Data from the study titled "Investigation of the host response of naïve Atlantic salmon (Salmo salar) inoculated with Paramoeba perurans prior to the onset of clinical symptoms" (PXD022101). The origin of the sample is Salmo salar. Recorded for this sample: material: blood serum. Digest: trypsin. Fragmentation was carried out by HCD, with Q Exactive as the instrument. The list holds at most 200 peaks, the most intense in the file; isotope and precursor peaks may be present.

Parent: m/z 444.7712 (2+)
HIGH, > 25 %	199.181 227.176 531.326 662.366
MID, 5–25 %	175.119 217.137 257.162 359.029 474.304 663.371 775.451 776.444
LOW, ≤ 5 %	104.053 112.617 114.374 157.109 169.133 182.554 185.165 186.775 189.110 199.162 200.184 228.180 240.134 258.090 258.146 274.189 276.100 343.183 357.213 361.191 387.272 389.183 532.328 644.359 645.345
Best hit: ILMGSLVR
Match confidence: 0.99
Monoisotopic mass: 887.5263 Da
Error: +1.8 ppm
Matched intensity: 91%
Backbone bonds with an ion: 7 of 7
Source protein: Protein LEG1 homolog (LOC106571352, A0A1S3M9N9)
Location: 307-314
Taxon: Salmo salar
Precursor neutral mass: 887.528 Da
Order taken from the database: none
Identified fragments: 104.05 [M immonium], 157.11 [y1-H2O], 175.12 [y1], 199.18 [a2], 200.18 [a2 13C], 227.18 [b2], 228.18 [b2 13C], 240.13 [internal-GSL-H2O], 257.16 [y2-NH3], 258.09 [internal-MGS-H2O], 258.15 [internal-GSL], 274.19 [y2], 276.10 [internal-MGS], 357.21 [internal-GSLV], 387.27 [y3], 389.18 [internal-LMGS], 474.30 [y4], 531.33 [y5], 532.33 [y5 13C], 644.36 [y6-H2O], 645.35 [y6-NH3], 662.37 [y6], 663.37 [y6 13C], 775.45 [y7]